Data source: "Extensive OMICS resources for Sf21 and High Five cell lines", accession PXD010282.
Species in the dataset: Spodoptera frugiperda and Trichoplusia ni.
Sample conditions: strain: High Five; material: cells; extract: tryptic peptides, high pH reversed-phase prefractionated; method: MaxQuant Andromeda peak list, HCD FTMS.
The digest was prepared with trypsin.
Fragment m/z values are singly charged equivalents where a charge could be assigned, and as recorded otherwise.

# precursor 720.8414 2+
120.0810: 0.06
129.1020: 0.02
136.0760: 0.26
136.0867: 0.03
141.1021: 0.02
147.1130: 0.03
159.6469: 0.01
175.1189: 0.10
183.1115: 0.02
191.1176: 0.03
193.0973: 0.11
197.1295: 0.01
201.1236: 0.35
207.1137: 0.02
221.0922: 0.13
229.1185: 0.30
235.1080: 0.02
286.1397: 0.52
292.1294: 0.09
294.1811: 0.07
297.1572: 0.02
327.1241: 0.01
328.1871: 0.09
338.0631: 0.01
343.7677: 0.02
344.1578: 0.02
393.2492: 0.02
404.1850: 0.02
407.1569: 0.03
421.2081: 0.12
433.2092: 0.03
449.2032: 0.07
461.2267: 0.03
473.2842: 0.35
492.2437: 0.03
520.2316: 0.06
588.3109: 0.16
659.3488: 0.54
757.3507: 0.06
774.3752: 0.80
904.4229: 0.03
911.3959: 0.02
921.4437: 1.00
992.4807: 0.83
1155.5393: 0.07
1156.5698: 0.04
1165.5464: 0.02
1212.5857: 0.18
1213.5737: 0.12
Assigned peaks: 175.1189 [y1], 473.2842 [y4], 588.3109 [y5], 659.3488 [y6], 774.3752 [y7], 921.4437 [y8], 461.2267 [y8++], 992.4807 [y9], 1155.5393 [y10], 229.1185 [b2], 286.1397 [b3], 449.2032 [b4], 757.3507 [y7-NH3], 904.4229 [y8-NH3], 201.1236 [a2], 421.2081 [a4], 193.0973 [int. GY-CO], 207.1137 [int. YA-CO], 221.0922 [int. GY], 235.1080 [int. YA], 292.1294 [int. GYA], 120.0810 [imm F], 136.0760 [imm Y]
Putative peptide: DLGYAFN[+0.9840]ADGQLR - firm
Formula: C63H93N17O22
Monoisotopic mass: 1439.6681 Da
Share of listed intensity explained: 86%
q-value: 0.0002
Source protein: FAM172 family protein homolog CG10038 (LOC113493804, A0A7E5VH27)
Residues: 47-59
Taxon: Trichoplusia ni
Neutral mass: 1439.668 Da
Order taken from the database: D1-L2, G10-L12